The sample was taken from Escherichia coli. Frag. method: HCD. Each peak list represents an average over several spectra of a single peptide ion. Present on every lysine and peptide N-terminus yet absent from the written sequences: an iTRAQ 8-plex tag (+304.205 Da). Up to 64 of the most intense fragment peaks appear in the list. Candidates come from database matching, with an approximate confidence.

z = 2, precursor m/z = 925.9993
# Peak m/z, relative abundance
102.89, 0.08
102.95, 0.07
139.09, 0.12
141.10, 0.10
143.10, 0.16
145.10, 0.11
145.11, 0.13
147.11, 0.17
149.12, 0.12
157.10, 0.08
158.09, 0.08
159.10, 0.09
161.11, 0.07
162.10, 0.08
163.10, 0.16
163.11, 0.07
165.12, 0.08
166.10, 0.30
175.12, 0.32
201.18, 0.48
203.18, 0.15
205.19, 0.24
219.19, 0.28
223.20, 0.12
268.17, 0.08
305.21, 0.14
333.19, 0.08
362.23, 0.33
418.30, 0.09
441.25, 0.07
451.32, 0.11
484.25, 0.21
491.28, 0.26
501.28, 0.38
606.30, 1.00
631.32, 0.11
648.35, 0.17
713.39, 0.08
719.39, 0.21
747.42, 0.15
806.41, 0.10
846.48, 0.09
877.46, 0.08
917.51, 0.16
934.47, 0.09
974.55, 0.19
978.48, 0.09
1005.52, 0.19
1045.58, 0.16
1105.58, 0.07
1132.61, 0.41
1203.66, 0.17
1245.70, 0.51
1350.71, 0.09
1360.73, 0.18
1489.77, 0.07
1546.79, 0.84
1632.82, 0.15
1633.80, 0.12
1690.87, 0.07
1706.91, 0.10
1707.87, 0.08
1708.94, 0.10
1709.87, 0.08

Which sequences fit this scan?
GEDISAGAVVFPAGTR
Probability correct: 99%

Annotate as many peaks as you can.
158.09 (y1-NH3+), 175.12 (y1+), 305.21 (cleaved tag), 333.19 (y3+), 362.23 (b1+), 484.25 (y5-NH3+), 491.28 (b2+), 501.28 (y5+), 606.30 (b3+), 631.32 (y6-NH3+), 648.35 (y6+), 719.39 (b4+), 747.42 (y7+), 806.41 (b5+), 846.48 (y8+), 877.46 (b6+), 917.51 (y9+), 934.47 (b7+), 974.55 (y10+), 1005.52 (b8+), 1045.58 (y11+), 1132.61 (y12+), 1203.66 (b10+), 1245.70 (y13+), 1350.71 (b11+), 1360.73 (y14+), 1489.77 (y15+)

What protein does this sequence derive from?
Molybdopterin molybdenumtransferase (moeA, P12281), residues 140 to 155.

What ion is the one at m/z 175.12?
m/z 175.12 corresponds to y1+, i.e. the last residue (R), charge 1+.